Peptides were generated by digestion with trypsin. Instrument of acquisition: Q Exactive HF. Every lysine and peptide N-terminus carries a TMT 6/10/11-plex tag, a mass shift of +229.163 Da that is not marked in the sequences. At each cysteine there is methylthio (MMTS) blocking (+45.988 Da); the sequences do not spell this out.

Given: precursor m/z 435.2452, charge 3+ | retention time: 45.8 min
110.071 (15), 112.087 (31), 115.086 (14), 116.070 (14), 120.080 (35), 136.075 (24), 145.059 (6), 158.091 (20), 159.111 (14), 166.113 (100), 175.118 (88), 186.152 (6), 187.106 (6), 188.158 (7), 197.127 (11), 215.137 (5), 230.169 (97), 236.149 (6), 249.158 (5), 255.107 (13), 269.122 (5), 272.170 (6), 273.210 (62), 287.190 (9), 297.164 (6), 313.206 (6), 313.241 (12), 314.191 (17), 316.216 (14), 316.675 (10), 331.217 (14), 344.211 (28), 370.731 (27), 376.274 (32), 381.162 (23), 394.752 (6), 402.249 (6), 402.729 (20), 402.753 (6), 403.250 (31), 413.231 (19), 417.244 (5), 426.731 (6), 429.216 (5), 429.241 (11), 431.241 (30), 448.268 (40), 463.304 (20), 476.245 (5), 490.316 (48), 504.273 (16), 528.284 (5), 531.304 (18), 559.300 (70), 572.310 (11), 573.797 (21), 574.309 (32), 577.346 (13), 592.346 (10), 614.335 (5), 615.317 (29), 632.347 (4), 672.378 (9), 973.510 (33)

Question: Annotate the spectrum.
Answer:
175.12,y1
331.22,y2
166.11,y2++
632.35,y5
316.68,y5++
287.19,b1
344.21,b2
431.24,b3
559.30,b4
672.38,b5
973.51,b8
158.09,y1-NH3
313.21,y2-H2O
314.19,y2-NH3
429.22,y3-NH3
528.28,y4-NH3
614.34,y5-H2O
615.32,y5-NH3
413.23,b3-H2O
316.22,a2
403.25,a3
531.30,a4
429.24,precursor-H2O+++
145.06,int GS
159.11,int SV-CO
187.11,int SV
112.09,Imm-R-NH3
230.17,whole tag

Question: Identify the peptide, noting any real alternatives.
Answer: GGSQLSVDRR, probability 99%

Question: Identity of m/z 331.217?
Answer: At m/z 331.217: y2, corresponding to the last 2 residues (RR), charge 1+.

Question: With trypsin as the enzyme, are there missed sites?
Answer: Yes; the enzyme missed 1, after R9.